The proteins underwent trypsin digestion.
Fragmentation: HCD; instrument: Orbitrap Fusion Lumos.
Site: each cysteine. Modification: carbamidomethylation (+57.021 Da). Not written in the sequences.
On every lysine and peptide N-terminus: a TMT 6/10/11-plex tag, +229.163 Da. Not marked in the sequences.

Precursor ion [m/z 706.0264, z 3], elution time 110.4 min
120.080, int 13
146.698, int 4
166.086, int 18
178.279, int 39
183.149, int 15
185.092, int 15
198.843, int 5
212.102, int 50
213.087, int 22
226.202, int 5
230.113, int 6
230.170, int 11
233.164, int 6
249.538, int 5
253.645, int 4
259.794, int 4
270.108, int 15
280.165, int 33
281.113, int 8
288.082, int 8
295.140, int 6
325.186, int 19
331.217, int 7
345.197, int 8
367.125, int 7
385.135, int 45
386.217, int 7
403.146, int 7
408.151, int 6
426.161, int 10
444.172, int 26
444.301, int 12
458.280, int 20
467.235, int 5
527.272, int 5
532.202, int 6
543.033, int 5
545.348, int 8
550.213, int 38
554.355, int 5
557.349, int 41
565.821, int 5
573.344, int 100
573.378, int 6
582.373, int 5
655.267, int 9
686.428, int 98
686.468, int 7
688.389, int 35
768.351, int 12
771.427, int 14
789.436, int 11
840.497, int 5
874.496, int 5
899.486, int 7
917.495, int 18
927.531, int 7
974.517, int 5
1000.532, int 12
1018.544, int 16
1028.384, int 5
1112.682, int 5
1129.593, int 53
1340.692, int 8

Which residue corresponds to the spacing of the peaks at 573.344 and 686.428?
Taking the difference yields 113.084, in agreement with leucine or isoleucine (L/I), residue mass 113.084.

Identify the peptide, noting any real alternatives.
TLEIPGSSDPNIIPDGDF, 0.99

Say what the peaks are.
Imm-F	120.080
y1	166.086
tag ion	230.170
PDG internal	270.108
y2	281.113
DGD internal	288.082
PNI internal	325.186
b1	331.217
PDGD internal	385.135
PGSSD internal	444.172
b2	444.301
y5-H2O	532.202
a3	545.348
y5	550.213
b3	573.344
b4	686.428
b6	840.497
b7	927.531
b9	1129.593
b11	1340.692

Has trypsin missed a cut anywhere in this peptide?
Zero.